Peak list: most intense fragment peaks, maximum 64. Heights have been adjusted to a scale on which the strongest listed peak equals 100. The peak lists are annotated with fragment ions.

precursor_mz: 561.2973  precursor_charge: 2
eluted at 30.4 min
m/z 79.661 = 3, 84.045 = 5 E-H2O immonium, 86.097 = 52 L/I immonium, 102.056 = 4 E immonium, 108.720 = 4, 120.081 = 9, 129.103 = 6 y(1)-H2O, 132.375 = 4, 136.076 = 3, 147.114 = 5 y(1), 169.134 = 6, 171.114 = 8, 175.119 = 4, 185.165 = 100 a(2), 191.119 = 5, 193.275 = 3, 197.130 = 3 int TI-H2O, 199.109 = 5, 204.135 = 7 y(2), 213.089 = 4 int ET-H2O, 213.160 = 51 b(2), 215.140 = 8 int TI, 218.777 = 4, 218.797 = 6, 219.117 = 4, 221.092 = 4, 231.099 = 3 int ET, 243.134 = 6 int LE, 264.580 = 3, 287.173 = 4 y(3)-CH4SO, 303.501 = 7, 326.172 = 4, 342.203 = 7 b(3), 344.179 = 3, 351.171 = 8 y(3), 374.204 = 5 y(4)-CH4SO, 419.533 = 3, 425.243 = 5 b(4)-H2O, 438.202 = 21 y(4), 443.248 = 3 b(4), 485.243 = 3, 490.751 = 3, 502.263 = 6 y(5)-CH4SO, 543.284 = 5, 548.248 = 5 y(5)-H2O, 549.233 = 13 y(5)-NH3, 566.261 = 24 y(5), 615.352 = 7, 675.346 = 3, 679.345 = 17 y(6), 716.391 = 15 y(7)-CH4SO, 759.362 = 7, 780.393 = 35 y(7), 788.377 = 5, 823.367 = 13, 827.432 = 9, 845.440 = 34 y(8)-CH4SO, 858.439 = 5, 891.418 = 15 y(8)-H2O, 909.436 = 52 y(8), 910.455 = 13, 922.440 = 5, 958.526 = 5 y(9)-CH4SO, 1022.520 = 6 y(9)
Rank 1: VLETIQSM(+15.99)GK (prob. 99%)
Monoisotopic mass: 1120.5798 Da
Precursor error: +0.2 ppm
Explained intensity: 76%
Bond coverage: 9 of 9
Observed mass: 1120.580 Da
Residues whose order the peaks leave open: none

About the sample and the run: Species: Drosophila melanogaster. Cells were separated with a subcellular protein fractionation kit with an adapted MNase step, then digested by iST with SP3. Peptides were run on nanoLC C18 with a 50-min gradient and DDA on a Q Exactive HF or Orbitrap Exploris 480. Recorded for this sample: material: cultured cells; medium: Schneider's Drosophila medium; time: 48 h. Proteolysis was carried out with trypsin. The peptide ions were fragmented by HCD; the mass spectrometer was Q Exactive HF.